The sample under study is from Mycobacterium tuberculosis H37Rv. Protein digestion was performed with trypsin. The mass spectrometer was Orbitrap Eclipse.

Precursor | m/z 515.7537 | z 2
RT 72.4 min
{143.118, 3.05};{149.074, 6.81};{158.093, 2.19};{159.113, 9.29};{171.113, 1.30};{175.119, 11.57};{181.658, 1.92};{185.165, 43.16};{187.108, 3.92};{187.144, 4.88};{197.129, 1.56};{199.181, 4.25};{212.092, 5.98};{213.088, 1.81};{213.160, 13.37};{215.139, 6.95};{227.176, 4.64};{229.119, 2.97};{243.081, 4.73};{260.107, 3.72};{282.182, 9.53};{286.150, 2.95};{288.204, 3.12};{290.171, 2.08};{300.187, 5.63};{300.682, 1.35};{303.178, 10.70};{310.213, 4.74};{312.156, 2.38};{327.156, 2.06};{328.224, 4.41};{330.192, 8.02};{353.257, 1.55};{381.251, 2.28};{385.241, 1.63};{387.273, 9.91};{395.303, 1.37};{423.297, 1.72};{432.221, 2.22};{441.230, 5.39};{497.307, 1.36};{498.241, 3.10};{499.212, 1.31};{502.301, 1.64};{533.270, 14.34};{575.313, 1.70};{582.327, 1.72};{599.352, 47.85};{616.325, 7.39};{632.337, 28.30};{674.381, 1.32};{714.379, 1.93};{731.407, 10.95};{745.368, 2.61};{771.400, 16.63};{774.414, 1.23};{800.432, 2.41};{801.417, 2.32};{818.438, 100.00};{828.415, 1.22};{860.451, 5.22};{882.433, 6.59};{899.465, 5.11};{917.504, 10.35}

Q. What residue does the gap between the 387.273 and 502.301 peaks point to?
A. The observed gap, 115.028, agrees with the residue mass of aspartate (D), 115.027.

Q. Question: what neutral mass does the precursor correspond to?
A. The m/z less the proton mass (1.00728), all multiplied by 2, is 1029.493 Da.

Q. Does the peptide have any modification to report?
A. Modifications to report: none.

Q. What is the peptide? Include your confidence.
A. MQGDPDVLR [near certain, 99%]

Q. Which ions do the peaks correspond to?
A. {"y(1)": 175.119, "y(2)": 288.204, "y(3)": 387.273, "y(4)": 502.301, "y(5)": 599.352, "y(6)": 714.379, "y(7)": 771.400, "y(8)": 899.465, "b(2)": 260.107, "y(1)-NH3": 158.093, "y(5)-NH3": 582.327, "y(8)-NH3": 882.433, "y(8)-H2O²⁺": 441.230, "b(2)-NH3": 243.081, "int(PDV)": 312.156}
Probably co-isolated: IVSVVTEQR/2 at m/z 515.80, with b(2) 213.160, y(2) 303.178, y(3) 432.221, y(4) 533.270, y(5) 632.337, y(6) 731.407, y(7) 818.438, y(8) 917.504